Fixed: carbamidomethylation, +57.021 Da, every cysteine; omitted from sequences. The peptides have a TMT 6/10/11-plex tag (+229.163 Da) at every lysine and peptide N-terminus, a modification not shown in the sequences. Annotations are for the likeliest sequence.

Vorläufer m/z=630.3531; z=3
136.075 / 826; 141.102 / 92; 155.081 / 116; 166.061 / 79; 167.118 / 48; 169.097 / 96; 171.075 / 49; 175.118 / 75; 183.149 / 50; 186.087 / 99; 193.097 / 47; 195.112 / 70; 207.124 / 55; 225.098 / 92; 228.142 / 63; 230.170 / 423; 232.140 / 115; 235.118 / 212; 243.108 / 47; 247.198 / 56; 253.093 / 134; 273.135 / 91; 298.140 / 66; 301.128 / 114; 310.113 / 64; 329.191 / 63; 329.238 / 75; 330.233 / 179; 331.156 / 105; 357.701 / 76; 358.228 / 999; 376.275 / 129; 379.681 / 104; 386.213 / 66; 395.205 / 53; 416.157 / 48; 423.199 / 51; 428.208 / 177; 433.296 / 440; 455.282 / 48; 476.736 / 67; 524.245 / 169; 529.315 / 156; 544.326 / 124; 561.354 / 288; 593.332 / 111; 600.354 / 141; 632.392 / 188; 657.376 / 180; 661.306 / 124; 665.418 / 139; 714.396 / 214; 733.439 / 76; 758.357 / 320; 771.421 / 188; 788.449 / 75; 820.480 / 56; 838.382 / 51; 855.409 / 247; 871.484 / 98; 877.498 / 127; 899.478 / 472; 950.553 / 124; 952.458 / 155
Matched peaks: 376.275 = y1 | 433.296 = y2 | 561.354 = y3 | 632.392 = y4 | 733.439 = y5 | 877.498 = y7 | 329.238 = b1 | 529.315 = b3 | 600.354 = b4 | 657.376 = b5 | 714.396 = b6 | 771.421 = b7 | 899.478 = b8 | 544.326 = y3-NH3 | 871.484 = a8 | 186.087 = internal AGG | 243.108 = internal GGQ | 230.170 = cleaved tag
Suggested sequence: VAEAGGGQLGSTAQGK (confidence 0.99)
Modified residues: only the fixed ones; Formula: C74[13C]8H139N21[15N]2O27; Mass error: -2.4 ppm; Protein: MyoD family inhibitor domain-containing protein (MDFIC, Q9P1T7); Residues: 18-33; Order not shown by the fragments: A2-E3, G10-S11

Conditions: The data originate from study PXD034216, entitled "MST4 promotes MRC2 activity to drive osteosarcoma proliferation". Biological source: Homo sapiens. Sample details: strain: SaOS-2; material: osteosarcoma cells; tmt mix: MST4 overexpression and empty vector control, three replicates each. Enzyme used for proteolysis: trypsin. Spectra from Orbitrap Fusion, fragmentation method HCD.